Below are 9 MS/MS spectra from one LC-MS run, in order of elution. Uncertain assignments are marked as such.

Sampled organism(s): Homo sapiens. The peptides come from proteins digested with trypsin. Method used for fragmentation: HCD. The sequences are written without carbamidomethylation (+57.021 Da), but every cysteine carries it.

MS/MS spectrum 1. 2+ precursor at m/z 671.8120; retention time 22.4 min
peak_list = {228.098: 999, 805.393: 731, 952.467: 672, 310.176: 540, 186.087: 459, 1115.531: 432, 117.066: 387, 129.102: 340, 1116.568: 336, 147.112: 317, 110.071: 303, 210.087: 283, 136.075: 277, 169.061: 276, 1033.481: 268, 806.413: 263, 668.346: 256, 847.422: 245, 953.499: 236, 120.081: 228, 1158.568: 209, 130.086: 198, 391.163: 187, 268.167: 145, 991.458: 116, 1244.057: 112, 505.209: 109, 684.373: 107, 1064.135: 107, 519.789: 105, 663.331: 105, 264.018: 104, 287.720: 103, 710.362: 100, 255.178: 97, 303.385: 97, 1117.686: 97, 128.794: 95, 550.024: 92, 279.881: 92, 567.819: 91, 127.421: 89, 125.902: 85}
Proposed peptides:
1. [Acetyl]-GQYFHSRDYK, confident, 99%
Bonds covered: 6 of 9
Assignments:
  228.10 b2+
  805.39 y6+
  952.47 y7+
  310.18 y2+
  1115.53 y8+
  129.10 y1-H2O+
  147.11 y1+
  110.07 Imm-H
  210.09 b2-H2O+
  136.08 Imm-Y
  668.35 y5+
  120.08 Imm-F
  130.09 y1-NH3+
  391.16 b3+

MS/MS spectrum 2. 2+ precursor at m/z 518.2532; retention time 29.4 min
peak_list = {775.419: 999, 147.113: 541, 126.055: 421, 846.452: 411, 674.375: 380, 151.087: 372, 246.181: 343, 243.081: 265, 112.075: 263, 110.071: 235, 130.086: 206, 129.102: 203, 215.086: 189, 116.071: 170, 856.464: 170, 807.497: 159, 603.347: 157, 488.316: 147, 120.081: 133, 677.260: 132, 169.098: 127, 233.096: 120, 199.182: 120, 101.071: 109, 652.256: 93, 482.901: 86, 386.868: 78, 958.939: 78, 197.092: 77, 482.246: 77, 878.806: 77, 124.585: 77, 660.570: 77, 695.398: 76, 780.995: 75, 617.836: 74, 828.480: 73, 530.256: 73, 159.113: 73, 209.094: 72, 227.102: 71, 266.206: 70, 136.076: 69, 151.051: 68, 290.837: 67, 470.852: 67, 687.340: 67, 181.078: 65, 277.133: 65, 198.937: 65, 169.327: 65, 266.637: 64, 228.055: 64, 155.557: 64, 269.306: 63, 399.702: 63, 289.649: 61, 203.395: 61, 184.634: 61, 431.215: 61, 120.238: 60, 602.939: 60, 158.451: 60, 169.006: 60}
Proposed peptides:
1. [Acetyl]-M[Oxidation]ATADEIVK, confident, 99%
Bonds covered: 7 of 8
Assignments:
  775.42 y7+
  147.11 y1+
  846.45 y8+
  674.38 y6+
  246.18 y2+
  243.08 b2-H2O+
  130.09 y1-NH3+
  129.10 y1-H2O+
  603.35 y5+
  488.32 y4+
  233.10 a2+
  197.09 b2-CH4SO+

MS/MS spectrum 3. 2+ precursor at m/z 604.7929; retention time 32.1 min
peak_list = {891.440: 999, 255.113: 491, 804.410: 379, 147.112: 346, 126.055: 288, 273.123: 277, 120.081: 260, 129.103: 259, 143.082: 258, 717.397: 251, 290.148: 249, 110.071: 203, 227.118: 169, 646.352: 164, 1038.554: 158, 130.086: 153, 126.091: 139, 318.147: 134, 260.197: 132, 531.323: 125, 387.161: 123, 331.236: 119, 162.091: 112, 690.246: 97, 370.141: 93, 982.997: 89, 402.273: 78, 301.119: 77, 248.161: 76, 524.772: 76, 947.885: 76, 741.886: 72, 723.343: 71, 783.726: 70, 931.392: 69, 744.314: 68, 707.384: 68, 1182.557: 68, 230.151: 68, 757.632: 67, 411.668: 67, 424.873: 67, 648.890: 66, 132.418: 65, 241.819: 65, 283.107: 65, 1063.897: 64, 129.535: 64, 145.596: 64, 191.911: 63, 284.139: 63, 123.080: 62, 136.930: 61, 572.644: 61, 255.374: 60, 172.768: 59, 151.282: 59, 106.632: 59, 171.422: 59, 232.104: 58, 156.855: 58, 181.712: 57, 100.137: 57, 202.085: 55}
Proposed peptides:
1. [Acetyl]-QFSSADEAALK, confident, 99%
Bonds covered: 8 of 10
Assignments:
  891.44 y9+
  804.41 y8+
  147.11 y1+
  120.08 Imm-F
  129.10 y1-H2O+
  143.08 a1+
  290.15 a2+
  646.35 y6+
  130.09 y1-NH3+
  318.15 b2+
  260.20 y2+
  531.32 y5+
  387.16 b3-H2O+
  331.24 y3+
  402.27 y4+
  301.12 b2-NH3+
  931.39 b9-H2O+

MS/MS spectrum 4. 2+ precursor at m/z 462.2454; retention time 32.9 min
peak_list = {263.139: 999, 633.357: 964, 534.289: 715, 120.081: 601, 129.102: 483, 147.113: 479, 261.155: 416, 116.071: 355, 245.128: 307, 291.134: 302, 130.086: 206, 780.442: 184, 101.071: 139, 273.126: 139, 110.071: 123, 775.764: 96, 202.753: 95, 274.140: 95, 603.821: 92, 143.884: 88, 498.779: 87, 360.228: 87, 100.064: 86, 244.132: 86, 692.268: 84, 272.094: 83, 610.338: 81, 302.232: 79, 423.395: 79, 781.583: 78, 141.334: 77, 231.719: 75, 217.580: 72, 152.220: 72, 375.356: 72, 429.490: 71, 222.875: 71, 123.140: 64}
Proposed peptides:
1. [Acetyl]-TFVSSVNK, confident, 99%
Bonds covered: 5 of 7
Assignments:
  263.14 a2+
  633.36 y6+
  534.29 y5+
  120.08 Imm-F
  129.10 y1-H2O+
  147.11 y1+
  261.16 y2+
  116.07 a1+
  291.13 b2+
  130.09 y1-NH3+
  273.13 b2-H2O+
  274.14 internal VSS
  360.23 y3+
  244.13 y2-NH3+

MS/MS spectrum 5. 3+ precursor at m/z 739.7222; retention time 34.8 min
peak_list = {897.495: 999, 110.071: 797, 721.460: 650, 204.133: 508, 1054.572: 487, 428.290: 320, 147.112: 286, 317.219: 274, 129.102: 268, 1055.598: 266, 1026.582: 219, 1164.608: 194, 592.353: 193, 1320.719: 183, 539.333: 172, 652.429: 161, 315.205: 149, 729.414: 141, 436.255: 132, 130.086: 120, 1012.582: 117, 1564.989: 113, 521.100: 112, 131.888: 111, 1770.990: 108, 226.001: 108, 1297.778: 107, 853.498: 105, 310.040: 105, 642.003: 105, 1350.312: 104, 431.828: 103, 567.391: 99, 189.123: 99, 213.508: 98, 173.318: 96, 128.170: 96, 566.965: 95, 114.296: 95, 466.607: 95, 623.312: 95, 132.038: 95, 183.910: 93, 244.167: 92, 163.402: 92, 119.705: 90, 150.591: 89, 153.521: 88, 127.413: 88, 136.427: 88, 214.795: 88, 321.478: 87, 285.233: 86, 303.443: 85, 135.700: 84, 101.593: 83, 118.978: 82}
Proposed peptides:
1. [Acetyl]-GRVALLSGGGSGHEPAHAGFIGK, probable, 90%
Bonds covered: 10 of 22
Assignments:
  897.50 y9+
  110.07 Imm-H
  204.13 y2+
  1054.57 b12+
  147.11 y1+
  317.22 y3+
  129.10 y1-H2O+
  1026.58 a12+
  592.35 y6+
  539.33 b5+
  652.43 b6+
  729.41 y7+
  130.09 y1-NH3+
  853.50 b9+

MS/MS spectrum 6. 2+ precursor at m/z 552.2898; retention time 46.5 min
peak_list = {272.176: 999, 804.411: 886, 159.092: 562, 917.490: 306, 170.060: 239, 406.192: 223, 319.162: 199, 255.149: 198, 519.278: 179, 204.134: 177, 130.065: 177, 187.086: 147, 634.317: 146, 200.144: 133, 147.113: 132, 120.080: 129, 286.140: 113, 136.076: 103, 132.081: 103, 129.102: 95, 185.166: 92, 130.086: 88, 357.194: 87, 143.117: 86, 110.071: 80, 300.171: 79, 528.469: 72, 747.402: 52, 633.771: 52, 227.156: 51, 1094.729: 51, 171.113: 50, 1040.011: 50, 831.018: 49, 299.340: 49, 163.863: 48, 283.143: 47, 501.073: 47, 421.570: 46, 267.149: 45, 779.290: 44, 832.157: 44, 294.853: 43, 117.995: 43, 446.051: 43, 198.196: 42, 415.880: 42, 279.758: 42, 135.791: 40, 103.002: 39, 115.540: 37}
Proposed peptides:
1. WIGLDLSN[Deamidated]GK, confident, 99%
Bonds covered: 8 of 9
Assignments:
  272.18 a2+
  804.41 y8+
  159.09 Imm-W
  917.49 y9+
  406.19 y4+
  319.16 y3+
  519.28 y5+
  204.13 y2+
  147.11 y1+
  286.14 internal GLD
  129.10 y1-H2O+
  130.09 y1-NH3+
  357.19 b3+
  143.12 internal IG-CO
  300.17 b2+
  171.11 internal IG

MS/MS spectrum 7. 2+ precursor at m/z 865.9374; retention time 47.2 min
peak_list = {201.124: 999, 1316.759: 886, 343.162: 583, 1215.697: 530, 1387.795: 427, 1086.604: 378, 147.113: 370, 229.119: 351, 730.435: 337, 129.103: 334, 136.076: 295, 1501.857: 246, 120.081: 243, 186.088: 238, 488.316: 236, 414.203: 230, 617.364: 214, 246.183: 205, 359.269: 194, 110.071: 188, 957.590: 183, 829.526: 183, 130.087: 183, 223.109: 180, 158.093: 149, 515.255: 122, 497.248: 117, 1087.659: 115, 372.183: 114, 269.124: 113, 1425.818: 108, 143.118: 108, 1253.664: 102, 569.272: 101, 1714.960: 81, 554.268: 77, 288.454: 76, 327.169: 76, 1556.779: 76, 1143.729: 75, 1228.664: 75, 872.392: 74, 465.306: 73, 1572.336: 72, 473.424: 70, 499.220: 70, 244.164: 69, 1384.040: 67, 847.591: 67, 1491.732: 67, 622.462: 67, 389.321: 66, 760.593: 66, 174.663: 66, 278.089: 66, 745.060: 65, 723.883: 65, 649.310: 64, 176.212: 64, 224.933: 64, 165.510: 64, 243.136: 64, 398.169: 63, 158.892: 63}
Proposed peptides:
1. DINATEEQVLEEIVK selected as M+1, possible, 55%
2. DINATEEQ[Deamidated]VLEEIVK, unlikely, 35%
Assignments, assuming the first:
  201.12 a2+
  343.16 b3+
  1086.60 y9+
  147.11 y1+
  229.12 b2+
  730.44 y6+
  129.10 y1-H2O+
  488.32 y4+
  414.20 b4+
  246.18 y2+
  359.27 y3+
  130.09 y1-NH3+
  515.26 b5+

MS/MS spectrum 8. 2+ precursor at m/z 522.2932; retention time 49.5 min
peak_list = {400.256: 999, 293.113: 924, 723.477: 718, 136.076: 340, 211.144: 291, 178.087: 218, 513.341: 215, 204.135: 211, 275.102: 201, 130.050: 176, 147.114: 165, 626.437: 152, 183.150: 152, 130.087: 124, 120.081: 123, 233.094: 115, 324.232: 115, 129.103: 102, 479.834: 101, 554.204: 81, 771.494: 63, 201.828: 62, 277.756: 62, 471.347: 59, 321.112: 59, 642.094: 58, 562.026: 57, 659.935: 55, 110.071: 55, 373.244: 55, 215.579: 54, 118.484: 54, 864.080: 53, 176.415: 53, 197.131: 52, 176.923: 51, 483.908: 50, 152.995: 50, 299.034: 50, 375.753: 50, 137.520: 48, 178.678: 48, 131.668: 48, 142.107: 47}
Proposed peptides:
1. [Acetyl]-DYPLIPVGK, confident, 99%
Bonds covered: 5 of 8
Assignments:
  400.26 y4+
  293.11 a2+
  723.48 y7+
  136.08 Imm-Y
  211.14 internal PL
  513.34 y5+
  204.14 y2+
  130.05 a1+
  147.11 y1+
  183.15 internal PL-CO
  130.09 y1-NH3+
  324.23 internal PLI
  129.10 y1-H2O+
  321.11 b2+
  197.13 internal PV

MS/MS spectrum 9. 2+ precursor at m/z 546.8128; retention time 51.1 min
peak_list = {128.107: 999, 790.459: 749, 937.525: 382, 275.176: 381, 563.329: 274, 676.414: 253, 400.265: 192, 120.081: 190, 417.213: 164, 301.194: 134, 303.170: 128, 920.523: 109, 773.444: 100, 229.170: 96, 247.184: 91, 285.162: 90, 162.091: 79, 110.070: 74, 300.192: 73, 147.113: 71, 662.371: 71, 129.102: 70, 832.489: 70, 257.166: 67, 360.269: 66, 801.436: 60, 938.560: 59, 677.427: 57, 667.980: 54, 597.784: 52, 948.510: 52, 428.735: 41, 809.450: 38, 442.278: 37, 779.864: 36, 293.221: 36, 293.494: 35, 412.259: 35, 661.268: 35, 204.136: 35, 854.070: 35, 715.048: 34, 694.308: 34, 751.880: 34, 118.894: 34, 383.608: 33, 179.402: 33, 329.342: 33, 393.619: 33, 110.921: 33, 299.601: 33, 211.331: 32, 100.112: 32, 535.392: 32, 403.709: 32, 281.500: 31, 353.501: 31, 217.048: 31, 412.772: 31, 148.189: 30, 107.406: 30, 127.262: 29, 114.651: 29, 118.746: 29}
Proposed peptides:
1. [Acetyl]-IFNLYPRK, confident, 99%
Bonds covered: 6 of 7
Assignments:
  128.11 a1+
  790.46 y6+
  937.53 y7+
  275.18 a2+
  563.33 y4+
  676.41 y5+
  400.27 y3+
  120.08 Imm-F
  417.21 b3+
  303.17 b2+
  285.16 b2-H2O+
  147.11 y1+
  129.10 y1-H2O+